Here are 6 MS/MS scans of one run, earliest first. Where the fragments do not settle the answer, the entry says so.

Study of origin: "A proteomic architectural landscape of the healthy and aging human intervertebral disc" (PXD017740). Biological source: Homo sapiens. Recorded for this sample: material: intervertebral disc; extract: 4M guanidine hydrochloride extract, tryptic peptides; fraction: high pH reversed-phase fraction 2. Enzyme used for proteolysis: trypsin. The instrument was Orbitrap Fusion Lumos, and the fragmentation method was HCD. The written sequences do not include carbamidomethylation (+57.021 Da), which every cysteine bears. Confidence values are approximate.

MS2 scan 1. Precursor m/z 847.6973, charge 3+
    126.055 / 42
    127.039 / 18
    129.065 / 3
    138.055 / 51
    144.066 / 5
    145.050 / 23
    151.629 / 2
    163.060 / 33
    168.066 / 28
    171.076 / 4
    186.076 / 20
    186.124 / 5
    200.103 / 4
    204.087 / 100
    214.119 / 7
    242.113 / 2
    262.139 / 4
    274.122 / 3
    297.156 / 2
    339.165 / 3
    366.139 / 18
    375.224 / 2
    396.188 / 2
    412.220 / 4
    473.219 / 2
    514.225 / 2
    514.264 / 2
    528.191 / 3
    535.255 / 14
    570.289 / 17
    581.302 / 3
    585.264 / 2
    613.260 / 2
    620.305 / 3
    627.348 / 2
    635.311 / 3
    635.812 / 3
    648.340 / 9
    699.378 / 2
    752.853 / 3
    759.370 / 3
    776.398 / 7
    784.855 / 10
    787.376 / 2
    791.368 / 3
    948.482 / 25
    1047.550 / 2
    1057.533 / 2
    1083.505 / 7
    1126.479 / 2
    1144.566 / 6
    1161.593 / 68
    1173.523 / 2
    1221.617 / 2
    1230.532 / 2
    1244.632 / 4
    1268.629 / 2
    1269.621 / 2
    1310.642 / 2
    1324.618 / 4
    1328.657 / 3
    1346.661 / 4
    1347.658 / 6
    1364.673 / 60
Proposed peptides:
1. N[+1378.4757]VTAQICIDK as its M+1 isotope: 90%
Monoisotopic mass: 2539.0616 Da; Share of listed intensity explained: 66%; Cleavages seen: 7 of 9; Protein match: Collagen alpha-1(VI) chain (COL6A1, P12109); Stretches of unproven order: T3-A4, D9-K10
Fragment assignments: 138.055 [HexNAc fragment oxonium], 144.066 [HexNAc fragment oxonium], 168.066 [HexNAc-2H2O oxonium], 186.076 [HexNAc-H2O oxonium], 186.124 [a2+], 200.103 [internal AQ], 204.087 [HexNAc oxonium], 214.119 [b2+], 262.139 [y2+], 274.122 [internal IC], 297.156 [b3-H2O+], 366.139 [HexHexNAc oxonium], 375.224 [y3+], 473.219 [internal AQIC], 514.264 [b5+], 528.191 [Hex2HexNAc oxonium], 535.255 [y4+], 581.302 [Y0++], 627.348 [b6+], 648.340 [y5+], 759.370 [y6-NH3+], 776.398 [y6+], 787.376 [b7+], 948.482 [y8+], 1047.550 [y9+], 1161.593 [Y0+], 1364.673 [Y1+]

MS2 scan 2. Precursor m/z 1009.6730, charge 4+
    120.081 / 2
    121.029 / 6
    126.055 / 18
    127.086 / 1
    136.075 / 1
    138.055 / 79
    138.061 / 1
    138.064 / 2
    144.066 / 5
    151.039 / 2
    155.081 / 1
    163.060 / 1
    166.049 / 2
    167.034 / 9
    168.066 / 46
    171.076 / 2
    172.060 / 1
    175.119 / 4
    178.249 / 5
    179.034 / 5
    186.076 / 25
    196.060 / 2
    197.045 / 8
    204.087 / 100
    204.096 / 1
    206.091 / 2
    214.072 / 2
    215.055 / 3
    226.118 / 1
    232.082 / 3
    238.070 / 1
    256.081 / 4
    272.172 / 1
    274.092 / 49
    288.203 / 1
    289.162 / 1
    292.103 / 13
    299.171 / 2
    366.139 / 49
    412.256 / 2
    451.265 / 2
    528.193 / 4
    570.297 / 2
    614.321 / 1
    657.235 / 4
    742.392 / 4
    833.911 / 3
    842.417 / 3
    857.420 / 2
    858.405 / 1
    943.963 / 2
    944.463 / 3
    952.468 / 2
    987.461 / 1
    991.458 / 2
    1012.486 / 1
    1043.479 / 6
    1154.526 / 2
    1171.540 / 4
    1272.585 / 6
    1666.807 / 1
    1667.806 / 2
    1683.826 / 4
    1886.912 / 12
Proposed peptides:
1. LANLTQGEDQYYLR carrying about 2352 Da of N-glycan of unsettled composition: 90%
Fragment assignments: 136.075 [imm. Y], 138.055 [HexNAc fragment oxonium], 144.066 [HexNAc fragment oxonium], 168.066 [HexNAc-2H2O oxonium], 175.119 [y1+], 186.076 [HexNAc-H2O oxonium], 204.087 [HexNAc oxonium], 274.092 [NeuAc-H2O oxonium], 288.203 [y2+], 292.103 [NeuAc oxonium], 299.171 [b3+], 366.139 [HexHexNAc oxonium], 412.256 [b4+], 451.265 [y3+], 528.193 [Hex2HexNAc oxonium], 657.235 [HexHexNAcNeuAc oxonium], 742.392 [y5+], 842.417 [Y0++], 857.420 [y6+], 943.963 [Y1++], 944.463 [Y1++ 13C], 1043.479 [y8+], 1171.540 [y9+], 1272.585 [y10+], 1683.826 [Y0+], 1886.912 [Y1+]

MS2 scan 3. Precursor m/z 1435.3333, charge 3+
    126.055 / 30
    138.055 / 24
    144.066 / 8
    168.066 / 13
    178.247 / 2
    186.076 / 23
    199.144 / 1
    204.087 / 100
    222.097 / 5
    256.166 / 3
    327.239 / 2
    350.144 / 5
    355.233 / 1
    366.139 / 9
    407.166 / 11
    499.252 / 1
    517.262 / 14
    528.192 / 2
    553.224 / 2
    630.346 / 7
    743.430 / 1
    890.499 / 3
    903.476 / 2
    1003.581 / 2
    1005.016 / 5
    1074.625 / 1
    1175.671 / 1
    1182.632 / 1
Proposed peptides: not identified

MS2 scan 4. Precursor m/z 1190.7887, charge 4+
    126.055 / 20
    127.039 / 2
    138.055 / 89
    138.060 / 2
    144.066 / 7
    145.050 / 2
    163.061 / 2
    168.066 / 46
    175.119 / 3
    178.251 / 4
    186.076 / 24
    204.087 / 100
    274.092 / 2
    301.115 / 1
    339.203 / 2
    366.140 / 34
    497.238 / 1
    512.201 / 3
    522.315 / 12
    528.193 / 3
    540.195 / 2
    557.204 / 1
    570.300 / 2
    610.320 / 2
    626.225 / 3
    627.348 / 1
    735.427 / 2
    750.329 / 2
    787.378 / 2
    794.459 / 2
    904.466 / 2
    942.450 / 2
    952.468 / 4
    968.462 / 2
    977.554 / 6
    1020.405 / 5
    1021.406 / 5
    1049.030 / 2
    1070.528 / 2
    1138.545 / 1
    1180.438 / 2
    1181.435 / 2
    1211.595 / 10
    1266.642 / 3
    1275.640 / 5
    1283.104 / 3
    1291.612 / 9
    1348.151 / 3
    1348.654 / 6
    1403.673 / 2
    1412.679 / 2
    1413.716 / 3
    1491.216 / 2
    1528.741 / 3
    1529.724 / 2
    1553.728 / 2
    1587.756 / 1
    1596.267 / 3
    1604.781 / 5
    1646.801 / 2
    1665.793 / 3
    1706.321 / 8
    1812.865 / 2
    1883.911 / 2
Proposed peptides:
1. INGTQICPNDLVAFHDFSSDLENVPHLR with an N-glycan of about 1550 Da, composition not settled, taking the precursor as the M+2 isotope peak: 90%
Fragment assignments: 138.055 [HexNAc fragment oxonium], 144.066 [HexNAc fragment oxonium], 168.066 [HexNAc-2H2O oxonium], 175.119 [y1+], 186.076 [HexNAc-H2O oxonium], 204.087 [HexNAc oxonium], 366.140 [HexHexNAc oxonium], 497.238 [b5-NH3+], 512.201 [HexHexNAcFuc oxonium], 522.315 [y4+], 528.193 [Hex2HexNAc oxonium], 610.320 [b6-NH3+], 627.348 [b6+], 735.427 [y6+], 787.378 [b7+], 942.450 [y16++], 977.554 [y8+], 1211.595 [y21++], 1266.642 [y11+], 1283.104 [y22-NH3++], 1291.612 [y22++], 1348.151 [y23++], 1348.654 [y23++ 13C], 1403.673 [y24-NH3++], 1413.716 [y12+], 1491.216 [y26++], 1528.741 [y13+], 1604.781 [Y0++], 1665.793 [y14+], 1706.321 [Y1++], 1812.865 [y15+], 1883.911 [y16+]

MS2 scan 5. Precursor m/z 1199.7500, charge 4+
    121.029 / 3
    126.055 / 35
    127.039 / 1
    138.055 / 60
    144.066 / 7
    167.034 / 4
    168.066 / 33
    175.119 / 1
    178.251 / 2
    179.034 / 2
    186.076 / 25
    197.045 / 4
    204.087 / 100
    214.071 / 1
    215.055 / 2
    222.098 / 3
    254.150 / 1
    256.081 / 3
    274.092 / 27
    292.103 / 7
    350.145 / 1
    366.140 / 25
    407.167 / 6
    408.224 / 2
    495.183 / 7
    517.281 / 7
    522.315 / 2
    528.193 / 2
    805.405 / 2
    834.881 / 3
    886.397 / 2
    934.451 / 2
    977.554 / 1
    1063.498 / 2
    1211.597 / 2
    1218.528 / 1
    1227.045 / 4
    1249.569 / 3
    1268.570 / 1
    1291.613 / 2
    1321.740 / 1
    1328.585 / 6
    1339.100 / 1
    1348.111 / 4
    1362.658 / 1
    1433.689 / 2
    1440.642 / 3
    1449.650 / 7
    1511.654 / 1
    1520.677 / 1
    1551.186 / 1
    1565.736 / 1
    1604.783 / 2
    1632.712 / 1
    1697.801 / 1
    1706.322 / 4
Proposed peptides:
1. ELPGVCNETMMALWEECKPCLK, glycosylated (about 2101 Da of glycan, composition uncertain): 90%
Fragment assignments: 138.055 [HexNAc fragment oxonium], 144.066 [HexNAc fragment oxonium], 168.066 [HexNAc-2H2O oxonium], 186.076 [HexNAc-H2O oxonium], 204.087 [HexNAc oxonium], 254.150 [internal PGV], 274.092 [NeuAc-H2O oxonium], 292.103 [NeuAc oxonium], 366.140 [HexHexNAc oxonium], 517.281 [y4+], 528.193 [Hex2HexNAc oxonium], 805.405 [y6+], 934.451 [y7+], 1063.498 [y8+], 1218.528 [b20++], 1227.045 [y20++], 1249.569 [y9+], 1348.111 [Y0++], 1362.658 [y10+], 1433.689 [y11+], 1449.650 [Y1++], 1551.186 [Y2++], 1632.712 [b14+]

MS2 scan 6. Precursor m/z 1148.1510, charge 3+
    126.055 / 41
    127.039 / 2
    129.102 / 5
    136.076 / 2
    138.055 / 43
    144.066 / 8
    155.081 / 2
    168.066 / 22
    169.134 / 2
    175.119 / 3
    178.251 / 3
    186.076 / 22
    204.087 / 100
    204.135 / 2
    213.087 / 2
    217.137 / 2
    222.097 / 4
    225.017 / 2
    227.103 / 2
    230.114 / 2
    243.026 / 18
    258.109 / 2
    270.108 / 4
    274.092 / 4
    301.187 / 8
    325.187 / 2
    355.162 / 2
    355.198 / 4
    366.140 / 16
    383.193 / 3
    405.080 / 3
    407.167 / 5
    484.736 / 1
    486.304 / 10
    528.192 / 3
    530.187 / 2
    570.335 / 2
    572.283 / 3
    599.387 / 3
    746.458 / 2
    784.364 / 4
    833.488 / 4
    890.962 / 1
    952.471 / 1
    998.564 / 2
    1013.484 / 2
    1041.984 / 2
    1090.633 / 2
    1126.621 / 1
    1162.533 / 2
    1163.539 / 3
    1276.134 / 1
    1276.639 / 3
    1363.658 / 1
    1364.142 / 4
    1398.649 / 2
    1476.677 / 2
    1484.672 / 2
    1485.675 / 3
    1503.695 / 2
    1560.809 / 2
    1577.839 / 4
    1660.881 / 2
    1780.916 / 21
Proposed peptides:
1. MIENGSLSFLPTLR plus an N-glycan near 1865 Da; its composition is open: 90%
Fragment assignments: 138.055 [HexNAc fragment oxonium], 144.066 [HexNAc fragment oxonium], 168.066 [HexNAc-2H2O oxonium], 175.119 [y1+], 186.076 [HexNAc-H2O oxonium], 204.087 [HexNAc oxonium], 217.137 [a2+], 366.140 [HexHexNAc oxonium], 486.304 [y4+], 528.192 [Hex2HexNAc oxonium], 599.387 [y5+], 746.458 [y6+], 833.488 [y7+], 890.962 [Y1++], 1090.633 [y10+], 1577.839 [Y0+], 1780.916 [Y1+]